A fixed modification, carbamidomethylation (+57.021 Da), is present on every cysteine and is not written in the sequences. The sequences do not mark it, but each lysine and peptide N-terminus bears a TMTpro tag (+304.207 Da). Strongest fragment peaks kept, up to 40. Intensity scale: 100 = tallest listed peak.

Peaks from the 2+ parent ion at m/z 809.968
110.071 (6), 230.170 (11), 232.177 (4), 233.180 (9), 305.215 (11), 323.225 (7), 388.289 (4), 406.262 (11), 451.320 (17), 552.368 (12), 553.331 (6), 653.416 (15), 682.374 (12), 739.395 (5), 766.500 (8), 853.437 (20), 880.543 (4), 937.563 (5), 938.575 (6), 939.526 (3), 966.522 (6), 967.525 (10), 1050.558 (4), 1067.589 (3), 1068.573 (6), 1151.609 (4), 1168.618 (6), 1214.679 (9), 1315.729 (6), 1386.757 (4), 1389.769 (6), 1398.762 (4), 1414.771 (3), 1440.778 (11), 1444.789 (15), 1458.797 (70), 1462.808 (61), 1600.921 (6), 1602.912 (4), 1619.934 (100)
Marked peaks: 451.320 = y(1) +K, 552.368 = y(2) +T, 653.416 = y(3) +T, 766.500 = y(4) +L, 880.543 = y(5) +N, 937.563 = y(6) +G, 406.262 = b(1) +T, 553.331 = b(2) +F, 682.374 = b(3) +E, 739.395 = b(4) +G, 853.437 = b(5) +N, 966.522 = b(6) +L, 1168.618 = b(8) +TT, 305.215 = tag ion
Likeliest peptide: TFEGNLTTK
Estimated probability: 0.99
Molecular formula: C60[13C]14H121N13[15N]4O22
Bond coverage: 8 of 8
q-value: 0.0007
Order not fixed by the main ion series: none

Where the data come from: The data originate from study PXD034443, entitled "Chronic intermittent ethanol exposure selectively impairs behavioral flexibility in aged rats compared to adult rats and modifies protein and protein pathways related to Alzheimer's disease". Sample organism: Rattus norvegicus. The peptides come from proteins digested with trypsin. Analysis was carried out on Q Exactive HF.